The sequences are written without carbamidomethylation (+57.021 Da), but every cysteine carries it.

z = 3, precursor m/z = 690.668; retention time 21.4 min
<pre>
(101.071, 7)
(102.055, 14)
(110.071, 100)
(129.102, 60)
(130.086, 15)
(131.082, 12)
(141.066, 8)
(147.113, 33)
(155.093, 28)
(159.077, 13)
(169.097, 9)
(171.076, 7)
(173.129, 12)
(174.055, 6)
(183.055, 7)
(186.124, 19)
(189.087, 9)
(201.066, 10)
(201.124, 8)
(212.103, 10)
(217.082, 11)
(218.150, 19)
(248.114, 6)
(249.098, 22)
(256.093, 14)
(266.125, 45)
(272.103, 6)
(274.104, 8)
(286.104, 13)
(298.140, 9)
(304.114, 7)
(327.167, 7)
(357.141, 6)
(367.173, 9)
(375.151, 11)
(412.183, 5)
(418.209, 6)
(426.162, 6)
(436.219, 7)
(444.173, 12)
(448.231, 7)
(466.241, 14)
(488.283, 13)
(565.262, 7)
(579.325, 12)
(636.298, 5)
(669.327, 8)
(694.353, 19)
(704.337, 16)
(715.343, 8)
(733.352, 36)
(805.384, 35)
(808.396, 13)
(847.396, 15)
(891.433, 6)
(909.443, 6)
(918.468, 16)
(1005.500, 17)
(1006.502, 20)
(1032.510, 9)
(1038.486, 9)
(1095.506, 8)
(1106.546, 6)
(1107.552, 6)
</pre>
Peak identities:
147.113 → y(1) +K
218.150 → y(2) +A
436.219 → y(3) +W(+31.99)
565.262 → y(4) +E
636.298 → y(5) +A
733.352 → y(6) +P
847.396 → y(7) +N
1032.510 → y(9) +GK
266.125 → b(2) +HQ
367.173 → b(3) +T
466.241 → b(4) +V
579.325 → b(5) +L
694.353 → b(6) +D
808.396 → b(7) +N
909.443 → b(8) +T
1038.486 → b(9) +E
1095.506 → b(10) +G
669.327 → b(12)^2+ +KN
129.102 → y(1)-H2O
130.086 → y(1)-NH3
201.124 → y(2)-NH3
418.209 → y(3)-H2O
715.343 → y(6)-H2O
248.114 → b(2)-H2O
249.098 → b(2)-NH3
448.231 → b(4)-H2O
891.433 → b(8)-H2O
169.097 → PA internal
186.124 → GK internal
212.103 → NP internal
298.140 → PAE internal
412.183 → NPAE internal
101.071 → Q immonium
102.055 → E immonium
110.071 → H immonium
Peptide matches: {"HQTVLDNTEGKNPAEW(+31.99)AK": 0.90}
Modifications: dioxidation on W16; Molecular formula: C88H136N26O32; Bond coverage: 16 of 17; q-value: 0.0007

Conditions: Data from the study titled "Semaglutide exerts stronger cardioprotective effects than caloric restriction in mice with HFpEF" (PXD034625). The sample was obtained from Mus musculus. Recorded for this sample: material: blood plasma. The digest was prepared with trypsin. The fragments were produced by HCD.